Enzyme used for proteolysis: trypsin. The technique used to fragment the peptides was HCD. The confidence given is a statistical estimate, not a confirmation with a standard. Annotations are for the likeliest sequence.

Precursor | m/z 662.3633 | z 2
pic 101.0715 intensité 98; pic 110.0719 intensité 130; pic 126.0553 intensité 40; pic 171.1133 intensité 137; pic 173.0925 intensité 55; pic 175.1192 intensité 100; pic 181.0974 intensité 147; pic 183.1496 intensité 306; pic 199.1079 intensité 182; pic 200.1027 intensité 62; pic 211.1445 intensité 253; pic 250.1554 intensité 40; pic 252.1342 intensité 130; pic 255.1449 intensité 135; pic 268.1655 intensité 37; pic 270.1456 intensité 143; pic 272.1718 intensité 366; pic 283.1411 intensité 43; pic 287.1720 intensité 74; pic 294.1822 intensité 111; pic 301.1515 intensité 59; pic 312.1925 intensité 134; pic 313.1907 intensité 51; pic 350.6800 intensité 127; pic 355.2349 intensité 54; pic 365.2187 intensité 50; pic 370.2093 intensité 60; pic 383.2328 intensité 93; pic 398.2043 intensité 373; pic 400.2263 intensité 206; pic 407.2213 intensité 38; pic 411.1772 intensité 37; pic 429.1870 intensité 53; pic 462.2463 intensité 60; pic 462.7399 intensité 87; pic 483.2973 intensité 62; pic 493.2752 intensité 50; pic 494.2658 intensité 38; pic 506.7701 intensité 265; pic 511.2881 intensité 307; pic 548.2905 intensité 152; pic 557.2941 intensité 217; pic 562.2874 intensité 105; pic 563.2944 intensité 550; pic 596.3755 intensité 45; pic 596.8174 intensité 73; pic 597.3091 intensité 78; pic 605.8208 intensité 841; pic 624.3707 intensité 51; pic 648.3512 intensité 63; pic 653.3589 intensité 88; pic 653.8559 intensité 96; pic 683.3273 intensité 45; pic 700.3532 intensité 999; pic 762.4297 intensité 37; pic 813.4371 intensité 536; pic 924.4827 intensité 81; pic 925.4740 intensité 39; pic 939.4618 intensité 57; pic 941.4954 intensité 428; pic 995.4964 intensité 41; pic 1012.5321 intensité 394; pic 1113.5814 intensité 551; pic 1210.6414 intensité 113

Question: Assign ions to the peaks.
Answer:
* 101.0715 = imm(Q)
* 110.0719 = imm(H)
* 171.1133 = internal PT-CO
* 173.0925 = internal TA
* 175.1192 = y(1)
* 181.0974 = internal PT-H2O
* 183.1496 = a(2)
* 199.1079 = internal PT
* 200.1027 = internal AQ
* 211.1445 = b(2)
* 252.1342 = internal PTA-H2O
* 255.1449 = y(2)-NH3
* 270.1456 = internal PTA
* 272.1718 = y(2)
* 283.1411 = internal TAQ-H2O
* 294.1822 = b(3)-H2O
* 301.1515 = internal TAQ
* 312.1925 = b(3)
* 350.6800 = y(5) 2+
* 355.2349 = a(4)
* 365.2187 = b(4)-H2O
* 383.2328 = b(4)
* 398.2043 = internal PTAQ
* 400.2263 = y(3)
* 407.2213 = y(6) 2+
* 429.1870 = internal HYQ
* 462.7399 = y(7)-NH3 2+
* 493.2752 = b(5)-H2O
* 494.2658 = b(5)-NH3
* 506.7701 = y(8) 2+
* 511.2881 = b(5)
* 548.2905 = y(9)-H2O 2+
* 557.2941 = y(9) 2+
* 563.2944 = y(4)
* 596.3755 = a(6)
* 596.8174 = y(10)-H2O 2+
* 597.3091 = y(10)-NH3 2+
* 605.8208 = y(10) 2+
* 624.3707 = b(6)
* 648.3512 = internal PTAQIH
* 653.3589 = precursor-H2O 2+
* 653.8559 = precursor-NH3 2+
* 683.3273 = y(5)-NH3
* 700.3532 = y(5)
* 813.4371 = y(6)
* 941.4954 = y(7)
* 1012.5321 = y(8)
* 1113.5814 = y(9)
* 1210.6414 = y(10)

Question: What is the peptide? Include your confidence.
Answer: LPTAQIHYQPR
Confidence: almost certain
Alternatives: none close

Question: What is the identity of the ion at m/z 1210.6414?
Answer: The signal at m/z 1210.6414 corresponds to y(10), namely the last 10 residues (PTAQIHYQPR), charge 1+.

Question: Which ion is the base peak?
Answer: m/z 700.3532 is y(5): the last 5 residues (HYQPR), charge 1+.

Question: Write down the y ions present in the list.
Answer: y1, y2, y3, y4, y5, y6, y7, y8, y9 and y10.